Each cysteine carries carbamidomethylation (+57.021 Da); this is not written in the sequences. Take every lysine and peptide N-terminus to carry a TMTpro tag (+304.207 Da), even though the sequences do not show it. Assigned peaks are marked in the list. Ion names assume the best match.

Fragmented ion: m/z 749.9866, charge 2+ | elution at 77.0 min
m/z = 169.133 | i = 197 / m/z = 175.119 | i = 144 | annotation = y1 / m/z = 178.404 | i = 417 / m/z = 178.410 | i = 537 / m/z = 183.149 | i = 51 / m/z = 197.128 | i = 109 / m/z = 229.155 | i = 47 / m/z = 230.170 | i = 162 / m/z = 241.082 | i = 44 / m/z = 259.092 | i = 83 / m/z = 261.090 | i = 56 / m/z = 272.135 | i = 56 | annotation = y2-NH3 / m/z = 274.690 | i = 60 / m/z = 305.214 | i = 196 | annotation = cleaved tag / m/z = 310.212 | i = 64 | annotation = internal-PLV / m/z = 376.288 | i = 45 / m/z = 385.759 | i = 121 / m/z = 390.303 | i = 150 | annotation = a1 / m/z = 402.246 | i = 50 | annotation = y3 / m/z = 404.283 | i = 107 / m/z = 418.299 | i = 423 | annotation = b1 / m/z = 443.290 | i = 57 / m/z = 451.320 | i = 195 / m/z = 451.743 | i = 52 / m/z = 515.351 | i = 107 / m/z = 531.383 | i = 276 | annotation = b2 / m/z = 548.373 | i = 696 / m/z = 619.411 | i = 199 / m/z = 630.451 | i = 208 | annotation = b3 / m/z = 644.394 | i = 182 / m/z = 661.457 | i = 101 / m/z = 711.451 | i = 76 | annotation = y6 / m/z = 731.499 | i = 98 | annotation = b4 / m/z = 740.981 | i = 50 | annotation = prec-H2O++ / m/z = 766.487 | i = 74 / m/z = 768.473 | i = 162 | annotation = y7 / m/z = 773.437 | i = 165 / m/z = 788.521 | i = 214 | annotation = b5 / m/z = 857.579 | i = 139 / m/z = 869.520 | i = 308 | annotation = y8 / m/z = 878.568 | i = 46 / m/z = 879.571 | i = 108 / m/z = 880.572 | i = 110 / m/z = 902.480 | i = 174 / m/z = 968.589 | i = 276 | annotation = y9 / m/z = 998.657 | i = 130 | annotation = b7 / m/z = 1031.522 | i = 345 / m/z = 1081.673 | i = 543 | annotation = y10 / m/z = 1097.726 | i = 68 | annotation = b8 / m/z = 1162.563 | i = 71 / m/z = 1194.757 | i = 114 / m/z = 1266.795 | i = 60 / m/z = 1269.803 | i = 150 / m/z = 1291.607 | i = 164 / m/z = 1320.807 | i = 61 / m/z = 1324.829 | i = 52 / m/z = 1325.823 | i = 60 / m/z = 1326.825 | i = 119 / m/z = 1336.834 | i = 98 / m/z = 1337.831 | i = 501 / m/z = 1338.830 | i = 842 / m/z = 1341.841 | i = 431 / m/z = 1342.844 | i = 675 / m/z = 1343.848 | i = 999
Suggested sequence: LLVTGPLVLNR
Posterior probability: 99%
Mods: only the fixed ones; Formula: C63[13C]7H124N16[15N]2O17; Monoisotopic mass: 1497.9567 Da; Mass error: +1.3 ppm; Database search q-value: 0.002; From protein: Large ribosomal subunit protein eL6 (RPL6, Q02878); Protein positions: 173-183; Organism: Homo sapiens; Measured neutral mass: 1497.959 Da

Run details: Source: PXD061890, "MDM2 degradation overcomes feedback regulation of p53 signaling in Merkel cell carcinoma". The sample under study is from Homo sapiens. Protease for the digest: trypsin. Precursors were fragmented using HCD; instrument: Orbitrap Fusion Lumos.